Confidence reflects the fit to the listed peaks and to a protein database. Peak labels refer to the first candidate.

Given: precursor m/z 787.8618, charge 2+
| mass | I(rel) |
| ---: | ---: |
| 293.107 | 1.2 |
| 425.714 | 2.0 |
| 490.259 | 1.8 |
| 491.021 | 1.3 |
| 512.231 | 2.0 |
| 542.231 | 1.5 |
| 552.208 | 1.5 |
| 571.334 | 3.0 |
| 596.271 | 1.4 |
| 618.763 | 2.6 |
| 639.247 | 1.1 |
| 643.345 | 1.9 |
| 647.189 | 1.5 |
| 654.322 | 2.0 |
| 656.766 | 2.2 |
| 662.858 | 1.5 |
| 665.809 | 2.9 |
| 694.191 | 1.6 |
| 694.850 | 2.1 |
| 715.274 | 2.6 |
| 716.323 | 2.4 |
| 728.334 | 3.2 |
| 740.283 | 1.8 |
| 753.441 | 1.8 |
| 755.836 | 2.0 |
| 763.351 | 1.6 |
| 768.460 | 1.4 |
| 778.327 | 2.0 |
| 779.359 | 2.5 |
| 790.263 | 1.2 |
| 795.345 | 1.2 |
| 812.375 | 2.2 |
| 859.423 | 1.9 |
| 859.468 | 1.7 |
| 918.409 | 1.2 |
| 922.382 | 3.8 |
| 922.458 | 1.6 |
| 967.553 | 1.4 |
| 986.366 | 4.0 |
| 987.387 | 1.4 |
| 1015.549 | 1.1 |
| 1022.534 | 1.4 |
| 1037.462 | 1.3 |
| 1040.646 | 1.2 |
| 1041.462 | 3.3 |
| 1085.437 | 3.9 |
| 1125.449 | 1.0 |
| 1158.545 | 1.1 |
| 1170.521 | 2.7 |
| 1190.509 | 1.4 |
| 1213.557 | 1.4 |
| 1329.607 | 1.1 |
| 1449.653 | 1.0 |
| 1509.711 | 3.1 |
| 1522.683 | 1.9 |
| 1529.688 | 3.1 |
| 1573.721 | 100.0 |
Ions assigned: {"922.382": "y(7)", "1085.437": "y(8) +Y", "1213.557": "y(9) +K", "490.259": "b(4)", "1041.462": "b(8)", "1170.521": "b(9) +E", "795.345": "b(6)-H2O", "512.231": "b(8)-H2O^2"}
Interpretation: DFVKYC[Carbamidomethyl]VEEEEK (good)
Share of listed intensity explained: 10%; Bonds covered: 5 of 11; Protein: General transcription factor II-I (Gtf2i, Q9ESZ8); Location: 75-86; Species: Mus musculus; Measured neutral mass: 1573.709 Da

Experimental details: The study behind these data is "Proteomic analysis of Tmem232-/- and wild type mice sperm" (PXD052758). Sample organism: Mus musculus. Conditions of this sample: material: sperm from caudal epididymis; time: 8 weeks old; multiplexed genotypes: Tmem232 knockout and wild type. Protease used: trypsin. Run on timsTOF Pro. Peaks come from MaxQuant's processed lists, in which most multiply charged fragments are given as 1+.